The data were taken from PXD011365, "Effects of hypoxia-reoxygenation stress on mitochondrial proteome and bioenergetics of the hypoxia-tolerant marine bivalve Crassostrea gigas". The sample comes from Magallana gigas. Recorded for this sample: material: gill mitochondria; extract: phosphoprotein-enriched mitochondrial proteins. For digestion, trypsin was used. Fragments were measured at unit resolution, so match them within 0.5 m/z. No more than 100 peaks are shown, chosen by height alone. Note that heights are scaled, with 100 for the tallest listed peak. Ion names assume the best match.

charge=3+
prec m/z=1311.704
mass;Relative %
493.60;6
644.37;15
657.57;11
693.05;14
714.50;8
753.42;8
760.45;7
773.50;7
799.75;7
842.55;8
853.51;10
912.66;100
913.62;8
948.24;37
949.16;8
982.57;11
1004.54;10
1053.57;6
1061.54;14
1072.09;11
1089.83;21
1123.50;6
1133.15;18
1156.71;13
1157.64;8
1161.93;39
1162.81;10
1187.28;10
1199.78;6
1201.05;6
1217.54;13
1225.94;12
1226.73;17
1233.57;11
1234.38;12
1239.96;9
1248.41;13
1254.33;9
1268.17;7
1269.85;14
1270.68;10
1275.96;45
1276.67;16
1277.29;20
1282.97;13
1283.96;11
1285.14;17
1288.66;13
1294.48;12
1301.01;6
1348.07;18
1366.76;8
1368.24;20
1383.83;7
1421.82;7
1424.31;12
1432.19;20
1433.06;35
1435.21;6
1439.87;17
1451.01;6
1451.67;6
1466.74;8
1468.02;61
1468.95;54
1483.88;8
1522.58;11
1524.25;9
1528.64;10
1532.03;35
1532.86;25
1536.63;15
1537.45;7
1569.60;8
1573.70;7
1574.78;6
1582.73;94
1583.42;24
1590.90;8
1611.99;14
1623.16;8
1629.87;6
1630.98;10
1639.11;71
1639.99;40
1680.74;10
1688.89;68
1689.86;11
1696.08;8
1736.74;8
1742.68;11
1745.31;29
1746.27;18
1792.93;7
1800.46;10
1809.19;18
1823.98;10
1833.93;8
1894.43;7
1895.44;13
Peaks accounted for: 644.37 is y6 | 693.05 is y13 2+ | 753.42 is b7-NH3 | 853.51 is b8-H2O | 912.66 is y17 2+ or y27 3+ | 948.24 is y18 2+ | 982.57 is y9 | 1004.54 is y19 2+ | 1053.57 is b10-NH3 | 1061.54 is y20 2+ | 1089.83 is y21 2+ | 1133.15 is y22 2+ | 1156.71 is y11 | 1157.64 is y11 M+1 | 1161.93 is y23 2+ | 1199.78 is b11 | 1269.85 is y12 | 1270.68 is y12 M+1 | 1275.96 is y25 2+ | 1368.24 is y27 2+ | 1383.83 is b13 | 1432.19 is y28 2+ | 1433.06 is b28 2+ | 1468.02 is y29 2+ | 1532.03 is y30 2+ | 1582.73 is y31 2+ | 1611.99 is b15 | 1629.87 is y32-H2O 2+ | 1639.11 is y32 2+ | 1688.89 is y33 2+ | 1745.31 is y34 2+ | 1809.19 is y35 2+ | 1823.98 is y17
Best match: NTTQLVLTQAEIAVEGSGLLAPQTIDISSPIKPGDEVK [0.99]
Chemical formula: C172H290N44O60
Calculated monoisotopic mass: 3932.0994 Da